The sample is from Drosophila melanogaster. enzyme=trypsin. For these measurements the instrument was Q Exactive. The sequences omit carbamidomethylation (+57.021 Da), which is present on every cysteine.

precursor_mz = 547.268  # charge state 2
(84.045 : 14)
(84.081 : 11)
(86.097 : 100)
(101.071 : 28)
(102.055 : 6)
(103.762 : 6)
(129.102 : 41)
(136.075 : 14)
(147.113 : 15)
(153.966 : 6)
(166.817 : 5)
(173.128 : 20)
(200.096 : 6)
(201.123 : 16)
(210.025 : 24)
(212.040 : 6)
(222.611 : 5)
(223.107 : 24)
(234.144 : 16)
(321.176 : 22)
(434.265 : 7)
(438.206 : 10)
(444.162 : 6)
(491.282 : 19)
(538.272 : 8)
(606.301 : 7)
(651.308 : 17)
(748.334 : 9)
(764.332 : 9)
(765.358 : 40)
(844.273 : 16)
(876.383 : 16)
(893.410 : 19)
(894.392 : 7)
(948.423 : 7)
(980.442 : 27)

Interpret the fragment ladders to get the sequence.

Precursor at m/z 547.268 and 2+, hence neutral mass 1092.521 Da.

y series | from C-terminus | start H2O + H+ (19.018):
y1 147.113: +128.095 = K
y2 234.144: +87.031 = S
y3 321.176: +87.032 = S
y4 434.265: +113.089 = L/I
y5 491.282: +57.017 = G
y6 651.308: +160.026 = C(+57.02)
y7 765.358: +114.050 = N
y8 893.410: +128.052 = Q
y9 980.442: +87.032 = S
Gap between the last y ion and the whole peptide (MH+): 113.09 = L/I

The matched peptide reads LSQNCGLSSK and has a calculated mass of 1092.523 Da. The ladders do not distinguish L from I.

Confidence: confident, 99%
Ions assigned: 84.05 (Imm-Q-NH3), 84.08 (Imm-K-NH3), 86.10 (Imm-L/I), 101.07 (Imm-Q), 129.10 (y(1)-H2O), 147.11 (y(1)), 173.13 (a(2)), 201.12 (b(2)), 234.14 (y(2)), 321.18 (y(3)), 434.27 (y(4)), 438.21 (y(8)-H2O^2+), 491.28 (y(5)), 651.31 (y(6)), 748.33 (y(7)-NH3), 765.36 (y(7)), 876.38 (y(8)-NH3), 893.41 (y(8)), 980.44 (y(9))